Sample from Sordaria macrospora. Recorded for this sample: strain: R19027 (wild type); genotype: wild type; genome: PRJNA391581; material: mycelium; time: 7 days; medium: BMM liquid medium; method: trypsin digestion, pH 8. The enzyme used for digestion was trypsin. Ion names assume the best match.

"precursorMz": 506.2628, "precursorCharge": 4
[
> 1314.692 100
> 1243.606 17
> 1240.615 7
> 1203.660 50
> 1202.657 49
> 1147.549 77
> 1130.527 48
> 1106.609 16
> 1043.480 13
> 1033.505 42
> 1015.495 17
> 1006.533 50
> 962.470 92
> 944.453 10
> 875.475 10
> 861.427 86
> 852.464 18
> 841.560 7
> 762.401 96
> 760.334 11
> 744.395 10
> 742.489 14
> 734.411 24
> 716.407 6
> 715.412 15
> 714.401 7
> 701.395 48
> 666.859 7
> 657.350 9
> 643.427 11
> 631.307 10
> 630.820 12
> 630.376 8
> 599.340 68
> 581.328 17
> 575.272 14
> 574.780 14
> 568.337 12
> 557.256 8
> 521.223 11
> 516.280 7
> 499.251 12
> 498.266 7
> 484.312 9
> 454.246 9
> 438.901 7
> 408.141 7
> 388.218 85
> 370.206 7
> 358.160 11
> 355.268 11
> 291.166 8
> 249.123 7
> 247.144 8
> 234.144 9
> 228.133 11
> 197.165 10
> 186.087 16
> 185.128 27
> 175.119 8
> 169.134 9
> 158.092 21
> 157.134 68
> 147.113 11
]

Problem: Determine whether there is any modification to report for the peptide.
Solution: Yes, the peptide has carbamidomethylation on C11.

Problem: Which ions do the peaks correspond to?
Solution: 147.113 y1 | 234.144 y2 | 291.166 y3 | 388.218 y4 | 516.280 y5 | 701.395 y7 | 861.427 y8 | 962.470 y9 | 1033.505 y10 | 1147.549 y11 | 630.820 y12++ | 355.268 b3 | 484.312 b4 | 599.340 b5 | 762.401 b6 | 370.206 y4-H2O | 498.266 y5-H2O | 499.251 y5-NH3 | 944.453 y9-H2O | 1015.495 y10-H2O | 1130.527 y11-NH3 | 1243.606 y12-NH3 | 169.134 b3-H2O++ | 581.328 b5-H2O | 744.395 b6-H2O | 734.411 a6 | 158.092 internal-NA-CO | 186.087 internal-NA | 228.133 internal-LN | 358.160 internal-IED | 408.141 internal-EDY | 521.223 internal-IEDY

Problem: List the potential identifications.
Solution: KIIEDYLNATC(+57.02)GKQPGSK [near certain, 99%]

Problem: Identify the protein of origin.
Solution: NmrA-like domain-containing protein (SMACR_07756, A0A8S8ZQV8), residues 159 to 176.